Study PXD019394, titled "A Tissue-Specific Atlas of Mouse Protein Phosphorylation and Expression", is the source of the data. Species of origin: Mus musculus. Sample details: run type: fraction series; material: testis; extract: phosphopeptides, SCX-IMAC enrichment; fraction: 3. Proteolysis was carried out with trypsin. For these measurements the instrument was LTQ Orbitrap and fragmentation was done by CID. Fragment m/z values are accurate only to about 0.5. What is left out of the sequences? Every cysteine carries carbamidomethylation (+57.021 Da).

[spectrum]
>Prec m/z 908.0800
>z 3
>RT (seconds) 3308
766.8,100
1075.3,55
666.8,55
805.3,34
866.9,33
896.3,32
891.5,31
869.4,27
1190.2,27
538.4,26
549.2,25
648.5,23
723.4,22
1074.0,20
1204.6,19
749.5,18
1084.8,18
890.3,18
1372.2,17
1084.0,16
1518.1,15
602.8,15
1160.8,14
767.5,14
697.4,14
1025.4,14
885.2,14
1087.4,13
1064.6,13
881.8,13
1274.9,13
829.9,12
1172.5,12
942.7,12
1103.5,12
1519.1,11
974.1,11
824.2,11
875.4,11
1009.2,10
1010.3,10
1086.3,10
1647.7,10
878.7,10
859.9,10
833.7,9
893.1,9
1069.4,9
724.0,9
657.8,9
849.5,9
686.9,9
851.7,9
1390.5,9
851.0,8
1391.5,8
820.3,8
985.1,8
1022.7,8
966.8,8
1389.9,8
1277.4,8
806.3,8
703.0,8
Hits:
  S(+79.97)QMEFSISSLSIQEPSAATVTSDAR | 0.60
  SQMEFS(+79.97)ISSLSIQEPSAATVTSDAR | 0.25
  SQMEFSIS(+79.97)SLSIQEPSAATVTSDAR | 0.10
Positional isomers that this scan does not fully resolve.
Protein's organism: Mus musculus | Measured neutral mass: 2721.218 Da
Fragment ions for the leading candidate: 549.2 y(5), 648.5 y(6), 749.5 y(7), 820.3 y(8), 891.5 y(9), 1204.6 y(12), 602.8 y(12)²⁺, 666.8 y(13)²⁺, 723.4 y(14)²⁺, 766.8 y(15)²⁺, 866.9 y(17)²⁺, 966.8 y(19)²⁺, 1084.0 y(21)²⁺, 703.0 b(5), 1277.4 b(11), 1390.5 b(12), 1647.7 b(14), 1087.4 b(20)²⁺, 1274.9 b(24)²⁺, 805.3 b(7)-H3PO4, 686.9 b(12)-H2O²⁺, 1190.2 b(23)-H3PO4²⁺, 538.4 y(11)²⁺ or b(4)-H2O, 1075.3 y(11) or y(21)-H2O²⁺, 1172.5 b(10)-H2O or b(22)-H2O²⁺, 806.3 b(7)-H3PO4 13C, 1391.5 b(12) 13C